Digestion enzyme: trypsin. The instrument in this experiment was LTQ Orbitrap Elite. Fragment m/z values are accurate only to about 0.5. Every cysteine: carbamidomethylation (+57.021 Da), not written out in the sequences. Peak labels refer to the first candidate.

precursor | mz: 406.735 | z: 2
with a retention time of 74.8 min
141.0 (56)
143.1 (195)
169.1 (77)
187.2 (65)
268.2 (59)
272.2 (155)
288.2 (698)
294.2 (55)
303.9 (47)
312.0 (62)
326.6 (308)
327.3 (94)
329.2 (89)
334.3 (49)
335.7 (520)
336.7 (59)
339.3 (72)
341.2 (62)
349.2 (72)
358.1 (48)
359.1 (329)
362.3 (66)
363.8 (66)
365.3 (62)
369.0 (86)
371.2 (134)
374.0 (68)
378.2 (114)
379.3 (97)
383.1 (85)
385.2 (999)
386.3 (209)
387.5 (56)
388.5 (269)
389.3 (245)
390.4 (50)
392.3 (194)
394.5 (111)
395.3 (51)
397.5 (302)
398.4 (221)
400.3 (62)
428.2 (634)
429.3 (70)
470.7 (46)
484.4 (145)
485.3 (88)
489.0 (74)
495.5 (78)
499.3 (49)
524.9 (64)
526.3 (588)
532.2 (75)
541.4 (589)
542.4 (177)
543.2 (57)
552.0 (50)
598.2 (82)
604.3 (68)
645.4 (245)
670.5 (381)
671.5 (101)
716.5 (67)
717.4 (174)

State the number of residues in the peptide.
Residues: 8.

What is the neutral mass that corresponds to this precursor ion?
Mass (neutral) 811.455 Da, computed as (m/z − 1.00728) × 2.

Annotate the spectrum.
288.2 y2, 385.2 y3, 484.4 y4, 541.4 y5, 670.5 y6, 335.7 y6²⁺, 371.2 y7²⁺, 143.1 b2, 272.2 b3, 329.2 b4, 428.2 b5, 400.3 a5, 397.5 precursor-H2O²⁺, 386.3 y3+i, 429.3 b5+i, 542.4 y5+i, 671.5 y6+i

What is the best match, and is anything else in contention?
AAEGVPRL
Estimated confidence: secure

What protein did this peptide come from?
Collagen alpha-3(VI) chain (COL6A3, A0A8D0XST9), residues 544 to 551 (not unique: other genes encoding it, 97).